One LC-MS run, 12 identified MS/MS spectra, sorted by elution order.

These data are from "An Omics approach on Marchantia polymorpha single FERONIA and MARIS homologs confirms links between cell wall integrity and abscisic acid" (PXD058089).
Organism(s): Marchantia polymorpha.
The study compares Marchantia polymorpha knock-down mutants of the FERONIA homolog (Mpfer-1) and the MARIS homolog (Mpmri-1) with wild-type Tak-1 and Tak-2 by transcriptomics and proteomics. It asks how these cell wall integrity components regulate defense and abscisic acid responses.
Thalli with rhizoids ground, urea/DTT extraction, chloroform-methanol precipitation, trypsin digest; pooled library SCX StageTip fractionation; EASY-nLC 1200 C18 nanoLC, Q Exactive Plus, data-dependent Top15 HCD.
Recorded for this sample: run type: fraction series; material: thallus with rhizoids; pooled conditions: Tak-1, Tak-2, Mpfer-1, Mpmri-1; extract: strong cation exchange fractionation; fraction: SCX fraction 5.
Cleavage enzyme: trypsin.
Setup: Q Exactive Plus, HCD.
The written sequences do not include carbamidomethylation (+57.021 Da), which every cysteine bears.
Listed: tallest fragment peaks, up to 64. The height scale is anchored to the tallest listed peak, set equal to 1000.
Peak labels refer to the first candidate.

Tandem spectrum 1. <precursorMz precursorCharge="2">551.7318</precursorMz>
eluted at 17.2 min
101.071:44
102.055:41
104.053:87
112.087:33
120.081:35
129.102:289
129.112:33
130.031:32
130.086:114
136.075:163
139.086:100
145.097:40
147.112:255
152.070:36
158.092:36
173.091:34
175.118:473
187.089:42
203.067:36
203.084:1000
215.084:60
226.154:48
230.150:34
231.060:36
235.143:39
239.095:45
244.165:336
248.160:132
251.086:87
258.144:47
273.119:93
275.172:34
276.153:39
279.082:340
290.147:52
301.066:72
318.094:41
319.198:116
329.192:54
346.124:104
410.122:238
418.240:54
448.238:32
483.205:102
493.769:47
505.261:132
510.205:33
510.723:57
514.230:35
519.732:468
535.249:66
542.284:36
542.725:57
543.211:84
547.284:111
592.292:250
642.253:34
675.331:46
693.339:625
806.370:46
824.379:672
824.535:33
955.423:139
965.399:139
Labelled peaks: 147.11 y1 +K; 248.16 y2 +T; 319.20 y3 +A; 448.24 y4 +E; 505.26 y5 +G; 592.29 y6 +S; 693.34 y7 +T; 824.38 y8 +M; 955.42 y9 +M; 279.08 b2 +M[Oxidation]M; 410.12 b3 +M; 129.10 y1-H2O; 130.09 y1-NH3; 230.15 y2-H2O; 675.33 y7-H2O; 806.37 y8-H2O; 215.08 b2-CH4SO; 346.12 b3-CH4SO; 251.09 a2; 519.73 parent-CH4SO++; 542.73 parent-H2O++; 145.10 int(AT-CO); 173.09 int(AT); 102.06 immonium E; 104.05 immonium M
Candidate sequences:
  M[Oxidation]MMTSGEATK	95%
Elemental formula: C42H75N11O17S3
Bond coverage: 9 of 9

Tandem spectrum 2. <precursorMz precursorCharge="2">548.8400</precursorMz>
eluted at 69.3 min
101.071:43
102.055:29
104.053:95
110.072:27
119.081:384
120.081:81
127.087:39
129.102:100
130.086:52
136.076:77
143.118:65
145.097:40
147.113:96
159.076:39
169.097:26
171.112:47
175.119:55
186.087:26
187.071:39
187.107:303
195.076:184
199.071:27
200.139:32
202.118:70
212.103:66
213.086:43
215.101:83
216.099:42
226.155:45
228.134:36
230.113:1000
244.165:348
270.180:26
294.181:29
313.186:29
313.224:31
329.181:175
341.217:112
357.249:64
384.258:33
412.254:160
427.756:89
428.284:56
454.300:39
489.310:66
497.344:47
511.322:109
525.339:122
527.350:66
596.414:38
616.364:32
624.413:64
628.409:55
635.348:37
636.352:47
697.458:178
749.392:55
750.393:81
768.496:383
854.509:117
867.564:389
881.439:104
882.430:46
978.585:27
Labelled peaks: 147.11 y1 +K; 244.17 y2 +P; 357.25 y3 +L; 428.28 y4 +A; 527.35 y5 +V; 697.46 y7 +GI; 768.50 y8 +A; 867.56 y9 +V; 230.11 b2 +TQ; 329.18 b3 +V; 129.10 y1-H2O; 130.09 y1-NH3; 226.16 y2-H2O; 212.10 b2-H2O; 213.09 b2-NH3; 202.12 a2; 143.12 int(VA-CO); 171.11 int(VA); 200.14 int(QV-CO); 228.13 int(QV); 270.18 int(GIV); 341.22 int(VAGI); 101.07 immonium Q
Candidate sequences:
  TQVAGIVALPK	99%
Elemental formula: C50H89N13O14
Bond coverage: 8 of 10

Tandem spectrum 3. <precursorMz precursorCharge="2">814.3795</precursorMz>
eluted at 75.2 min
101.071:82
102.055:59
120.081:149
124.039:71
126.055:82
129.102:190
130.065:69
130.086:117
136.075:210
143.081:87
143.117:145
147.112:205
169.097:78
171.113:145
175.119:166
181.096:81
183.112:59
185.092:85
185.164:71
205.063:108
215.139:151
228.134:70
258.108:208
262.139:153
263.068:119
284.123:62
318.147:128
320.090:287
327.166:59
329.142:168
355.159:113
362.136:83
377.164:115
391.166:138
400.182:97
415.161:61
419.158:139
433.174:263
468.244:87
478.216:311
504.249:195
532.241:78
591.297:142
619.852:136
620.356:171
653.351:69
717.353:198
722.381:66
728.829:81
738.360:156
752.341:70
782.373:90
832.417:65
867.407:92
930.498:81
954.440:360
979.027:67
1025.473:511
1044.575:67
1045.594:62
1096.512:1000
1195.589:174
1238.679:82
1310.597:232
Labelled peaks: 147.11 y1 +K; 262.14 y2 +D; 377.16 y3 +D; 478.22 y4 +T; 591.30 y5 +L; 738.36 y6 +F; 867.41 y7 +E; 954.44 y8 +S; 1025.47 y9 +A; 1096.51 y10 +A; 1195.59 y11 +V; 1310.60 y12 +D; 171.11 b2 +IG; 318.15 b3 +M[Oxidation]; 433.17 b4 +D; 532.24 b5 +V; 129.10 y1-H2O; 130.09 y1-NH3; 415.16 b4-H2O; 468.24 b5-CH4SO; 143.12 a2; 504.25 a5; 782.37 parent-CH4SO++; 143.08 int(AA); 205.06 int(GM[Oxidation]); 215.14 int(LT); 263.07 int(M[Oxidation]D); 320.09 int(GM[Oxidation]D); 362.14 int(M[Oxidation]DV); 419.16 int(GM[Oxidation]DV); 102.06 immonium E; 120.08 immonium F
Candidate sequences:
  IGM[Oxidation]DVAASEFLTDDK	99%
Elemental formula: C69H110N16O27S
Bond coverage: 13 of 14

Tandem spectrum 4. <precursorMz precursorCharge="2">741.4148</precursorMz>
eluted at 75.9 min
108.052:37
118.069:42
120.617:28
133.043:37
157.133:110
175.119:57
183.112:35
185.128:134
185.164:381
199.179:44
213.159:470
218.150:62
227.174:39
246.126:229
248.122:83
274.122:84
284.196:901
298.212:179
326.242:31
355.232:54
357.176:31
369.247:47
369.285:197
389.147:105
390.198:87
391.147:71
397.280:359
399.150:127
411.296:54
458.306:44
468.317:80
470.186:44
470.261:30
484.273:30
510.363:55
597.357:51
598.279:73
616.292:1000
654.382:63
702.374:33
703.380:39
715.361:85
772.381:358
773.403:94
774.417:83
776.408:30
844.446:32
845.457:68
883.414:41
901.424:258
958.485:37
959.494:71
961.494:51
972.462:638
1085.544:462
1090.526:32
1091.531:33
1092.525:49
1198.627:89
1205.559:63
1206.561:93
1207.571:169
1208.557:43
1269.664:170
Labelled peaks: 218.15 y2 +AK; 390.20 y4 +GD; 616.29 y6 +PE; 715.36 y7 +V; 772.38 y8 +G; 901.42 y9 +E; 972.46 y10 +A; 1085.54 y11 +I; 1198.63 y12 +I; 1269.66 y13 +A; 213.16 b2 +VI; 284.20 b3 +A; 397.28 b4 +I; 510.36 b5 +I; 598.28 y6-H2O; 883.41 y9-H2O; 185.16 a2; 369.29 a4; 157.13 int(IA-CO); 185.13 int(IA); 199.18 int(II-CO); 227.17 int(II); 298.21 int(IAI); 357.18 int(AEGV); 369.25 int(AIIA); 399.15 int(PEGD); 411.30 int(IAII); 470.19 int(PEGDA)
Candidate sequences:
  VIAIIAEGVPEGDAK	99%
Elemental formula: C66H112N16O22
Bond coverage: 10 of 14

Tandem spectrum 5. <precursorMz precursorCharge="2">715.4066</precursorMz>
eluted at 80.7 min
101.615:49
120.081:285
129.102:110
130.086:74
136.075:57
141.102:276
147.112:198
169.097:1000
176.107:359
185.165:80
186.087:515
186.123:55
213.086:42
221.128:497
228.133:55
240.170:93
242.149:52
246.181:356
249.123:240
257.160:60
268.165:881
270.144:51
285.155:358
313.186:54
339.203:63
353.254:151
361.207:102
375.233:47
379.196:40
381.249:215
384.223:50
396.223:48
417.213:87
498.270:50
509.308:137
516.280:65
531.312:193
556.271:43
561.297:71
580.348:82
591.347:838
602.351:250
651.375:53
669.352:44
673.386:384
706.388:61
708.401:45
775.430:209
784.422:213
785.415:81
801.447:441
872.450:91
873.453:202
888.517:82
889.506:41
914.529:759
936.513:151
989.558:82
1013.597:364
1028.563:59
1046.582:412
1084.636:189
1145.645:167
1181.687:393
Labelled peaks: 147.11 y1 +K; 246.18 y2 +V; 361.21 y3 +D; 531.31 y5 +GL; 602.35 y6 +A; 673.39 y7 +A; 801.45 y8 +Q; 914.53 y9 +I; 1013.60 y10 +V; 1084.64 y11 +A; 1181.69 y12 +P; 591.35 y12++; 249.12 b2 +FT; 417.21 b4 +PA; 516.28 b5 +V; 129.10 y1-H2O; 130.09 y1-NH3; 784.42 y8-NH3; 498.27 b5-H2O; 221.13 a2; 141.10 int(PA-CO); 169.10 int(PA); 242.15 int(IQ); 268.17 int(PAV); 270.14 int(TPA); 313.19 int(IQA); 381.25 int(PAVI); 384.22 int(IQAA); 509.31 int(PAVIQ); 580.35 int(PAVIQA); 120.08 immonium F
Candidate sequences:
  FTPAVIQAAGLDVK	99%
Elemental formula: C66H108N16O19
Bond coverage: 11 of 13

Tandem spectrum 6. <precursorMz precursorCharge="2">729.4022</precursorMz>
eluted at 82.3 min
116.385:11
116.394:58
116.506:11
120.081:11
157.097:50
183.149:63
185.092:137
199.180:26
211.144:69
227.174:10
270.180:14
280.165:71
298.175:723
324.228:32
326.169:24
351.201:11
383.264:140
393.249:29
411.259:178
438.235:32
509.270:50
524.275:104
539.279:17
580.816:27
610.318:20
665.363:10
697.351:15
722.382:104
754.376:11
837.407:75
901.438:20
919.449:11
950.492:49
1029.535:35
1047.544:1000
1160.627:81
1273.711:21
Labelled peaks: 351.20 y3 +GFK; 438.24 y4 +S; 509.27 y5 +A; 665.36 y7 +GV; 722.38 y8 +G; 837.41 y9 +D; 950.49 y10 +L; 1047.54 y11 +P; 524.28 y11++; 1160.63 y12 +I; 580.82 y12++; 1273.71 y13 +I; 185.09 b2 +SP; 298.18 b3 +I; 411.26 b4 +I; 1029.54 y11-H2O; 280.17 b3-H2O; 393.25 b4-H2O; 157.10 a2; 270.18 a3; 383.26 a4; 183.15 int(PI-CO); 199.18 int(II-CO); 211.14 int(PI); 227.17 int(II); 324.23 int(PII); 326.17 int(PLD); 539.28 int(PLDGGV); 120.08 immonium F
Candidate sequences:
  SPIIPLDGGVASGFK	99%
Elemental formula: C67H108N16O20
Bond coverage: 10 of 14

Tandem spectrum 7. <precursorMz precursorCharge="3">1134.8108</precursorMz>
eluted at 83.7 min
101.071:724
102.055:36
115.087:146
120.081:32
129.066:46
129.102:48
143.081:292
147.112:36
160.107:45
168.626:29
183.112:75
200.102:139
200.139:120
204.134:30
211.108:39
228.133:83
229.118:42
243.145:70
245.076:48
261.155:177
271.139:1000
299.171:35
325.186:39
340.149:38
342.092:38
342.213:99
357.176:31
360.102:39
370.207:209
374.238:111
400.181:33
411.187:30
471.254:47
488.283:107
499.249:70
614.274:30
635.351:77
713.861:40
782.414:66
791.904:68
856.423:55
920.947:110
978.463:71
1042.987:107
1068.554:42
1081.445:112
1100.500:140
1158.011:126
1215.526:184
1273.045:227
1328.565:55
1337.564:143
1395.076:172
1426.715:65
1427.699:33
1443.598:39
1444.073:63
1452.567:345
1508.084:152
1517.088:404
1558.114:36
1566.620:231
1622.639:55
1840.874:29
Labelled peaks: 147.11 y1 +K; 204.13 y2 +G; 261.16 y3 +G; 374.24 y4 +L; 488.28 y5 +N; 635.35 y6 +F; 782.41 y7 +F; 1068.55 y10 +GTQ; 1426.72 y13 +PNF; 713.86 y13++; 791.90 y14++ +R; 856.42 y15++ +E; 1840.87 y16 +E; 920.95 y16++; 978.46 y17++ +D; 1042.99 y18++ +E; 1100.50 y19++ +D; 1158.01 y20++ +D; 1215.53 y21++ +D; 1273.05 y22++ +D; 1337.56 y23++ +E; 1395.08 y24++ +D; 1452.57 y25++ +D; 1517.09 y26++ +E; 1566.62 y27++ +V; 143.08 b2 +AA; 271.14 b3 +Q; 370.21 b4 +V; 499.25 b5 +E; 614.27 b6 +D; 129.10 y1-H2O; 471.25 y5-NH3; 1328.57 y23-H2O++; 1443.60 y25-H2O++; 1444.07 y25-NH3++; 1508.08 y26-H2O++; 1558.11 y27-NH3++; 115.09 a2; 243.15 a3; 342.21 a4; 200.10 int(AQ); 200.14 int(QV-CO); 211.11 int(VE-H2O); 228.13 int(QV); 229.12 int(VE); 245.08 int(ED); 299.17 int(AQV); 342.09 int(EDD-H2O); 357.18 int(QVE); 360.10 int(EDD); 101.07 immonium Q; 102.06 immonium E; 120.08 immonium F
Candidate sequences:
  AAQVEDDEDDDDEDEERPNFGTQFFNLGGK	99%
Elemental formula: C142H204N38O60
Bond coverage: 24 of 29

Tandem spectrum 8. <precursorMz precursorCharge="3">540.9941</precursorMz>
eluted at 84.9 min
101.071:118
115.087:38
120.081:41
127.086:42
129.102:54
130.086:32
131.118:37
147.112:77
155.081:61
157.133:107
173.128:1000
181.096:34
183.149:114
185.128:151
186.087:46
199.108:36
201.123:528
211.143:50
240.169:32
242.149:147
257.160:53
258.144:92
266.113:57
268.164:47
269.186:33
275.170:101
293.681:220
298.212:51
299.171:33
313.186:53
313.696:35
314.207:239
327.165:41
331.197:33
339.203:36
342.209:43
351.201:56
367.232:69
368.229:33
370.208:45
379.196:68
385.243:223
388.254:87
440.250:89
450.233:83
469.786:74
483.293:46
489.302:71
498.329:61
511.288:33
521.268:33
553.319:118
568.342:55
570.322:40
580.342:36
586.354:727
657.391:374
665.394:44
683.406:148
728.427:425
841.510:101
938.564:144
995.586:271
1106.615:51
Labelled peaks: 147.11 y1 +K; 275.17 y2 +Q; 388.25 y3 +L; 489.30 y4 +T; 586.35 y5 +P; 293.68 y5++; 657.39 y6 +A; 728.43 y7 +A; 841.51 y8 +L; 938.56 y9 +P; 469.79 y9++; 995.59 y10 +G; 201.12 b2 +SL; 314.21 b3 +L; 385.24 b4 +A; 498.33 b5 +I; 683.41 b7 +QG; 129.10 y1-H2O; 130.09 y1-NH3; 257.16 y2-H2O; 258.14 y2-NH3; 568.34 y5-H2O; 1106.62 y11-NH3; 553.32 y11-H2O++; 367.23 b4-H2O; 665.39 b7-H2O; 173.13 a2; 127.09 int(GP-CO); 155.08 int(GP); 157.13 int(LA-CO); 181.10 int(PT-H2O); 183.15 int(PL-CO); 185.13 int(LA); 186.09 int(QG); 199.11 int(PT); 211.14 int(PL); 242.15 int(IQ); 268.16 int(GPL); 298.21 int(LLA); 299.17 int(IQG); 313.19 int(AIQ); 339.20 int(GPLA); 370.21 int(AIQG); 440.25 int(PTLQ); 101.07 immonium Q
Candidate sequences:
  SLLAIQGPLAAPTLQK	99%
Elemental formula: C74H129N19O21
Bond coverage: 14 of 15

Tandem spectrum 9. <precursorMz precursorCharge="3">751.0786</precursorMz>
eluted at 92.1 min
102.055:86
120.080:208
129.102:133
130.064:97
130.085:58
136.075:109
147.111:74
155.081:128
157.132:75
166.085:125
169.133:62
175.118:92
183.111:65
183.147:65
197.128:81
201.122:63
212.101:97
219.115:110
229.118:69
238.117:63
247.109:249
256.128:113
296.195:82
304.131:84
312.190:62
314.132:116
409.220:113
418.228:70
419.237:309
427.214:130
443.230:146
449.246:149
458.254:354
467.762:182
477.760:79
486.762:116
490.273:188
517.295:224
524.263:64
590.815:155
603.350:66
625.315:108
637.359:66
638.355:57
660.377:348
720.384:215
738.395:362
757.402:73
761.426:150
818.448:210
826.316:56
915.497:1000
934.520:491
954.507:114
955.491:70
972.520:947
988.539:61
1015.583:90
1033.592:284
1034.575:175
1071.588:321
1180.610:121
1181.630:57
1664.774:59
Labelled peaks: 175.12 y1 +R; 419.24 y3 +PF; 490.27 y4 +A; 603.35 y5 +L; 660.38 y6 +G; 761.43 y7 +T; 818.45 y8 +G; 915.50 y9 +P; 458.25 y9++; 972.52 y10 +G; 486.76 y10++; 1071.59 y11 +V; 757.40 y15++; 312.19 b3 +LPT; 427.21 b4 +D; 524.26 b5 +P; 637.36 b6 +L; 738.40 b7 +T; 934.52 b9 +PV; 1033.59 b10 +V; 1180.61 b11 +M[Oxidation]; 449.25 y9-H2O++; 954.51 y10-H2O; 955.49 y10-NH3; 477.76 y10-H2O++; 720.38 b7-H2O; 1015.58 b10-H2O; 183.15 a2; 155.08 int(GP); 169.13 int(PV-CO); 197.13 int(PV); 212.10 int(GPG); 219.12 int(VM[Oxidation]-CO); 238.12 int(PGT-H2O); 247.11 int(VM[Oxidation]); 256.13 int(PGT); 296.20 int(PVV); 304.13 int(M[Oxidation]VG); 314.13 int(PTD); 443.23 int(PVVM[Oxidation]); 625.32 int(PTDPLT); 120.08 immonium F
Candidate sequences:
  LPTDPLTPVVM[Oxidation]VGPGTGLAPFR	95%
Elemental formula: C103H167N25O29S
Bond coverage: 17 of 21

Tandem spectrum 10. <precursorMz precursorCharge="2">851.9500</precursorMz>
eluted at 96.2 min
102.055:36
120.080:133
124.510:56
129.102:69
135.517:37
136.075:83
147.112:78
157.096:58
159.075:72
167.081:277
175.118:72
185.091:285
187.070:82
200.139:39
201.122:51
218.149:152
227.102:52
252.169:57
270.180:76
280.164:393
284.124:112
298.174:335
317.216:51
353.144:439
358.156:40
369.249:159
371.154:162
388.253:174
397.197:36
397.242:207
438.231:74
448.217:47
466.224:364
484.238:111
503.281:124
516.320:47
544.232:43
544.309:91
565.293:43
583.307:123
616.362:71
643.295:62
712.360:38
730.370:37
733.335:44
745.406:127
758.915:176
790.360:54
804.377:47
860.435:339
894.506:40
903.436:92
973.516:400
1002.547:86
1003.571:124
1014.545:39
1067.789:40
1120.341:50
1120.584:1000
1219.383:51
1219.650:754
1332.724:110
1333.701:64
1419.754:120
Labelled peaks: 147.11 y1 +K; 218.15 y2 +A; 317.22 y3 +V; 388.25 y4 +A; 503.28 y5 +D; 616.36 y6 +I; 745.41 y7 +E; 860.44 y8 +D; 973.52 y9 +I; 1120.58 y10 +F; 1219.65 y11 +V; 1332.72 y12 +I; 1419.75 y13 +S; 758.92 y14++ +P; 187.07 b2 +DA; 284.12 b3 +P; 371.15 b4 +S; 484.24 b5 +I; 583.31 b6 +V; 730.37 b7 +F; 129.10 y1-H2O; 200.14 y2-H2O; 201.12 y2-NH3; 353.14 b4-H2O; 466.22 b5-H2O; 565.29 b6-H2O; 712.36 b7-H2O; 159.08 a2; 157.10 int(PS-CO); 167.08 int(PS-H2O); 185.09 int(PS); 280.16 int(PSI-H2O); 298.17 int(PSI); 358.16 int(IDE); 397.24 int(PSIV); 544.31 int(PSIVF); 102.06 immonium E; 120.08 immonium F
Candidate sequences:
  DAPSIVFIDEIDAVAK	99%
Elemental formula: C77H123N17O26
Bond coverage: 14 of 15

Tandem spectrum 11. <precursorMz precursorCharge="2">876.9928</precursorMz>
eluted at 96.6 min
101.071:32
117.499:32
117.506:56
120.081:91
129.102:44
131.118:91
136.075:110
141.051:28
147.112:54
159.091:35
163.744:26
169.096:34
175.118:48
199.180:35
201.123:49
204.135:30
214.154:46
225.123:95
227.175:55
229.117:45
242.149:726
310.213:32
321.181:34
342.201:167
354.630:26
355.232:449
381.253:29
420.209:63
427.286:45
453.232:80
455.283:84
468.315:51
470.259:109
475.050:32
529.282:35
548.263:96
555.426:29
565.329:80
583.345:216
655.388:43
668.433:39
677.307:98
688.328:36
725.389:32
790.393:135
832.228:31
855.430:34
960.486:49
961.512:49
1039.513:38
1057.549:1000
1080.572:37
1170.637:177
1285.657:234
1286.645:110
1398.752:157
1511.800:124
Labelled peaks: 147.11 y1 +K; 204.14 y2 +G; 420.21 y4 +SE; 548.26 y6 +GA; 677.31 y7 +E; 790.39 y8 +I; 960.49 y10 +GI; 1057.55 y11 +P; 529.28 y11++; 1170.64 y12 +L; 1285.66 y13 +D; 1398.75 y14 +L; 242.15 b2 +IQ; 355.23 b3 +L; 468.32 b4 +L; 583.35 b5 +D; 129.10 y1-H2O; 225.12 b2-NH3; 565.33 b5-H2O; 214.15 a2; 199.18 int(LL-CO); 201.12 int(LD-CO); 227.18 int(LL); 229.12 int(LD); 342.20 int(LLD); 455.28 int(LLDL); 470.26 int(QLLD); 101.07 immonium Q
Candidate sequences:
  IQLLDLPGIIEGASEGK	99%
Elemental formula: C78H133N19O26
Bond coverage: 12 of 16

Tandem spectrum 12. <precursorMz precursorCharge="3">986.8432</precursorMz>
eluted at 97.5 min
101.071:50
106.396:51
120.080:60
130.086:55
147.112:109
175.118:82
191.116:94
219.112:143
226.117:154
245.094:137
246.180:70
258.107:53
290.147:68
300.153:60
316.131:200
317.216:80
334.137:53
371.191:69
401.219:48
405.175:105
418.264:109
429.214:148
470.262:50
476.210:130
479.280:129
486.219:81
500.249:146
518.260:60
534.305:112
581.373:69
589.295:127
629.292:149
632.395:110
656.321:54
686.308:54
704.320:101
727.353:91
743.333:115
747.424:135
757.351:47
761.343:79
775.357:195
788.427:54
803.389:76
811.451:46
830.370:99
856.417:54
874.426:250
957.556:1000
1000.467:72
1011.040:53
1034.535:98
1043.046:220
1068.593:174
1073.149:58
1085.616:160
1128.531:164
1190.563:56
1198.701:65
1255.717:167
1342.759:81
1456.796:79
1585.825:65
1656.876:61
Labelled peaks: 147.11 y1 +K; 246.18 y2 +V; 317.22 y3 +A; 418.26 y4 +T; 632.40 y6 +TL; 747.42 y7 +D; 957.56 y9 +PI; 479.28 y9++; 1085.62 y10 +Q; 1198.70 y11 +L; 1255.72 y12 +G; 1342.76 y13 +S; 1456.80 y14 +N; 1585.83 y15 +E; 1656.88 y16 +A; 1043.05 y20++; 219.11 b2 +AF; 290.15 b3 +A; 405.18 b4 +D; 476.21 b5 +A; 589.30 b6 +L; 704.32 b7 +D; 775.36 b8 +A; 874.43 b9 +V; 130.09 y1-NH3; 1068.59 y10-NH3; 534.31 y10-H2O++; 1011.04 y20-CH4SO++; 1034.54 y20-NH3++; 686.31 b7-H2O; 757.35 b8-H2O; 856.42 b9-H2O; 191.12 a2; 226.12 int(QP); 245.09 int(PM[Oxidation]); 258.11 int(ADA); 300.15 int(DAL); 316.13 int(PM[Oxidation]A); 334.14 int(FAD); 371.19 int(ADAL); 429.21 int(PM[Oxidation]AL); 500.25 int(PM[Oxidation]ALA); 629.29 int(PM[Oxidation]ALAE); 101.07 immonium Q; 120.08 immonium F
Candidate sequences:
  AFADALDAVPM[Oxidation]ALAENSGLQPIDTLTAVK	99%
Elemental formula: C130H212N32O44S
Bond coverage: 22 of 28